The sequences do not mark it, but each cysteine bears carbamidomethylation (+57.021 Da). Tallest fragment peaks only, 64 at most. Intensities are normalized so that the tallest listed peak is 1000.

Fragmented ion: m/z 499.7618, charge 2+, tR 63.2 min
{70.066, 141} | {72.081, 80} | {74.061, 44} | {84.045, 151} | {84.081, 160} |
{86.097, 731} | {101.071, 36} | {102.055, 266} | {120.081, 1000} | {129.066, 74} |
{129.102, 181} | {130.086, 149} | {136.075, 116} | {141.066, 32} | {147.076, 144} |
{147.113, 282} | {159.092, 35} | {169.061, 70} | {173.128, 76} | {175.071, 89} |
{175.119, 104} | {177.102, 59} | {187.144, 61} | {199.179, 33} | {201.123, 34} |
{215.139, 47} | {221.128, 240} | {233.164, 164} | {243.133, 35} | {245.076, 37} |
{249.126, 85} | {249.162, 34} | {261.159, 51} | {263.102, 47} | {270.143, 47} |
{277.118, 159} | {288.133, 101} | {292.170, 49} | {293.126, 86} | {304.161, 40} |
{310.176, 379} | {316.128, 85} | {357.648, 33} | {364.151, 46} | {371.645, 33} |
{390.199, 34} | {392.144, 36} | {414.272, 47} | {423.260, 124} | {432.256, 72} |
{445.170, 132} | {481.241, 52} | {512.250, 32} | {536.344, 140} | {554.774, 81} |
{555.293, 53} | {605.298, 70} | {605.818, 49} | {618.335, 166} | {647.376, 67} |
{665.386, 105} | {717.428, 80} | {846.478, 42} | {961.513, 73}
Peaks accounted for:
y1 +K	147.113
y2 +Y	310.176
y3 +I	423.260
y4 +L	536.344
y5 +E	665.386
y1-H2O	129.102
y1-NH3	130.086
y5-H2O	647.376
b2-H2O	169.061
b3-H2O	316.128
b4-H2O	445.170
a1	102.055
EL-CO internal	215.139
EL internal	243.133
FE internal	277.118
FEL internal	390.199
imm. E-H2O	84.045
imm. K-NH3	84.081
imm. L/I	86.097
imm. F	120.081
imm. Y	136.075
Possible peptides: {"EGFELIYK": "almost certain"}
PTMs: none
Mass error: -3.0 ppm
Cleavages seen: 5 of 7
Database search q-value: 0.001
Source protein: Protein GrpE (grpE, D8DYR4)
Taxon: Segatella baroniae
Observed mass: 997.509 Da

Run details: Taxon: Segatella baroniae B14. The peptides come from proteins digested with trypsin. Instrument: Q Exactive HF, HCD.